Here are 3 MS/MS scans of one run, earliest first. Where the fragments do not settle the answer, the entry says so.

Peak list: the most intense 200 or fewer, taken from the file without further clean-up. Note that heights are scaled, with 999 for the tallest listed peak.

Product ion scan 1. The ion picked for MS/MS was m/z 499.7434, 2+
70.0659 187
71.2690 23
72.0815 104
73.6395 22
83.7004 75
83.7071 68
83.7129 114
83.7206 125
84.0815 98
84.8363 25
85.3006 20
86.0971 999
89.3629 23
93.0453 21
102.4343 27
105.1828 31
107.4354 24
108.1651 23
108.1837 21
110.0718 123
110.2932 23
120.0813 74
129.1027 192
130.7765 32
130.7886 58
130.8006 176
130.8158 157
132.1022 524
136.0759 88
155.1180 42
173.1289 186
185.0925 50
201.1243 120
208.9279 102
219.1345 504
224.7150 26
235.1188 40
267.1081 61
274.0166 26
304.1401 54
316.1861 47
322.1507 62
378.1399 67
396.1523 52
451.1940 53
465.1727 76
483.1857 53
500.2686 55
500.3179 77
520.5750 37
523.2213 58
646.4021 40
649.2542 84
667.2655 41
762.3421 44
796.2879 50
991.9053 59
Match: SPHEESISL
Conf.: highly likely
Intensity explained: 55%
Source protein: Histone-lysine N-methyltransferase 2C (KMT2C, Q8NEZ4)
Species: Homo sapiens
Precursor neutral mass: 997.472 Da
Explained peaks:
- y1 +L, 132.10
- y2 +S, 219.13
- b2 +SP, 185.09
- b3 +H, 322.15
- b4 +E, 451.19
- b6 +ES, 667.27
- y2-H2O, 201.12
- b3-H2O, 304.14
- b6-H2O, 649.25
- b7-H2O, 762.34
- internal PH, 235.12
- internal HE, 267.11
- internal HEE-H2O, 378.14
- internal HEE, 396.15
- internal HEES, 483.19
- Imm-P, 70.07
- Imm-L/I, 86.10
- Imm-H, 110.07

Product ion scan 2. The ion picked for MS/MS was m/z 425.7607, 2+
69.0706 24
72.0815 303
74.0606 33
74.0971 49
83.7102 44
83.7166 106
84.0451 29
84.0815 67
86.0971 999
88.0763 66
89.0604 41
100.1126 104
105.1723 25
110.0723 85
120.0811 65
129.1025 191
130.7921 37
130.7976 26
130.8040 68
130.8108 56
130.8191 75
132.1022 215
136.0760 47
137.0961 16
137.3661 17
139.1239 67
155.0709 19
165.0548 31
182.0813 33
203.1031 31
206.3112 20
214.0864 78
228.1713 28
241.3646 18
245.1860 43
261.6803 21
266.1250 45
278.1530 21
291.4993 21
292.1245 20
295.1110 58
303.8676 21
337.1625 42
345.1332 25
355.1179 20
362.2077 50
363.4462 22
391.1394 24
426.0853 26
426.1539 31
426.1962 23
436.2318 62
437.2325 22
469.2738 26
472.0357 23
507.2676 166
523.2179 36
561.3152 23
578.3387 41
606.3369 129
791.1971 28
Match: HQAVAVIL
Conf.: highly likely
Intensity explained: 52%
Precursor neutral mass: 849.507 Da
Explained peaks:
- y1 +L, 132.10
- y2 +I, 245.19
- b2 +HQ, 266.13
- b3 +A, 337.16
- b4 +V, 436.23
- b5 +A, 507.27
- b6 +V, 606.34
- a6, 578.34
- Imm-V, 72.08
- Imm-Q-NH3, 84.05
- Imm-L/I, 86.10
- Imm-H, 110.07
- b4 isotope, 437.23

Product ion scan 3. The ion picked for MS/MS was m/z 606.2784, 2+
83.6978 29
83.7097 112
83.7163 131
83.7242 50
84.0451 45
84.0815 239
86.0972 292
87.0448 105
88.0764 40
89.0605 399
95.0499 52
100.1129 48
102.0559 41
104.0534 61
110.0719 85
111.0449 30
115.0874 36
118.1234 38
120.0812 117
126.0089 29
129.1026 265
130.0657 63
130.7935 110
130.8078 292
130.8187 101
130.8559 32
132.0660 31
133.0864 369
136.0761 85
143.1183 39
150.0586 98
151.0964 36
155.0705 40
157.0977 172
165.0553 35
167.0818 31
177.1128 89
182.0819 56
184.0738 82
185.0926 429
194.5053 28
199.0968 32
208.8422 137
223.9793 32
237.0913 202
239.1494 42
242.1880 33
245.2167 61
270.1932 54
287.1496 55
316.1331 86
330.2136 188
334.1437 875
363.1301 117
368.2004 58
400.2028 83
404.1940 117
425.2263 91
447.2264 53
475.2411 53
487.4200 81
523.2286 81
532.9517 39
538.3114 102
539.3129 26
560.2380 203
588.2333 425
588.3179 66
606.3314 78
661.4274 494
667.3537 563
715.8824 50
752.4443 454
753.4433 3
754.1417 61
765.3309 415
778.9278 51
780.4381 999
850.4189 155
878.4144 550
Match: no peptide assigned
Precursor neutral mass: 1210.542 Da

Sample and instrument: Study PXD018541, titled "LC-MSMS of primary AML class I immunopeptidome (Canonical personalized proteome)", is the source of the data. This sample is of Homo sapiens origin. Protease digestion: not performed. Acquisition instrument: Q Exactive HF.